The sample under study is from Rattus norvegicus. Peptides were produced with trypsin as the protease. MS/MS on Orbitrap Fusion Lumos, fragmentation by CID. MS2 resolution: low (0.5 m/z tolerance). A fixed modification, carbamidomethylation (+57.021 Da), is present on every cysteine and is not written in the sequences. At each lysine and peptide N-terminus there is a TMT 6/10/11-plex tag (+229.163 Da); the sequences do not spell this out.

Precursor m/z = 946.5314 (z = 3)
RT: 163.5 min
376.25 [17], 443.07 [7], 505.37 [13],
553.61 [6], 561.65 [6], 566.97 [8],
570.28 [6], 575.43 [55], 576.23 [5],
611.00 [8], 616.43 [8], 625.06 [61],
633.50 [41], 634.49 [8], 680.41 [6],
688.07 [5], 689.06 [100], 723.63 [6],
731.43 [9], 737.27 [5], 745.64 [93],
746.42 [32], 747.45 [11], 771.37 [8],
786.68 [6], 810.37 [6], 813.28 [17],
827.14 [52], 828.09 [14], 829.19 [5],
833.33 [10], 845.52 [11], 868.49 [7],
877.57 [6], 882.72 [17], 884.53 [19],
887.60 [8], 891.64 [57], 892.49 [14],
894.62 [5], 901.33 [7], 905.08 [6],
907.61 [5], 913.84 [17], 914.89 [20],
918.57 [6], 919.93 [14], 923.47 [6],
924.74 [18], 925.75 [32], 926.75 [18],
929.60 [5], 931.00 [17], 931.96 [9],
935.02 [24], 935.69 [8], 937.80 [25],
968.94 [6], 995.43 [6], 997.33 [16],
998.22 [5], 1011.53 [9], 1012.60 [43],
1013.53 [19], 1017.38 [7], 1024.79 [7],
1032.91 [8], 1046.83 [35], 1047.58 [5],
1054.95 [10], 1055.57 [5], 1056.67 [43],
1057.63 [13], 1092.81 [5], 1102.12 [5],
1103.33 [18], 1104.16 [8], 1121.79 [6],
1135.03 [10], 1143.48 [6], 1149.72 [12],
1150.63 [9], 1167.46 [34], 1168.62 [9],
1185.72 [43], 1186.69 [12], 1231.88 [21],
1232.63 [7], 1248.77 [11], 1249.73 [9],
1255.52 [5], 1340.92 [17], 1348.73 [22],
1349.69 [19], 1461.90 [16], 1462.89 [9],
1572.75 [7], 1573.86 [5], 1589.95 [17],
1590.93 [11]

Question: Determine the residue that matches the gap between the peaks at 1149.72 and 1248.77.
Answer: The step is 99.05; valine (V) has residue mass 99.07 and matches it.

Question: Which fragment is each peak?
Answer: y1 (376.25), y2 (505.37), b3 (570.28), b8++ (575.43), b9++ (625.06), y3 (633.50), y3 iso1 (634.49), b10++ (689.06), y10++ (731.43), b11++ (745.64), y4 (746.42), y4 iso1 (747.45), b5 (771.37), b12++ (827.14), y5 (845.52), b13-H2O++ (882.72), b6 (884.53), b13++ (891.64), y13++ (913.84), b15++ (997.33), b7 (1012.60), b7 iso1 (1013.53), b16++ (1046.83), y7 (1056.67), y7 iso1 (1057.63), b17++ (1103.33), y17++ (1135.03), b8 (1149.72), b8 iso1 (1150.63), b18++ (1167.46), y8 (1185.72), y8 iso1 (1186.69), b19++ (1231.88), b9 (1248.77), b9 iso1 (1249.73), y9 (1348.73), y9 iso1 (1349.69), y10 (1461.90), y10 iso1 (1462.89), y11 (1589.95), y11 iso1 (1590.93)

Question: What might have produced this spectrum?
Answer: VLQSNIQHVQLYENPVLQEK (confident)